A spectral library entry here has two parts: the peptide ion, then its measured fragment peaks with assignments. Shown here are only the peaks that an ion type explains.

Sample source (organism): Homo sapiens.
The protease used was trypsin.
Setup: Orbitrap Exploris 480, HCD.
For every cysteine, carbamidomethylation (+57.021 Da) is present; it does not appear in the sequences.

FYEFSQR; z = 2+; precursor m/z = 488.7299
120.081;100 [imm(F)]
136.076;72 [imm(Y)]
175.119;26 [y1]
216.100;5 [internal SQ]
283.144;56 [a2]
286.147;4 [y2-17]
293.112;5 [internal YE]
311.137;10 [b2]
373.182;5 [y3-17]
390.211;10 [y3]
537.279;35 [y4]
648.308;15 [y5-18]
666.318;95 [y5]
829.388;30 [y6]
Estimated probability: 99%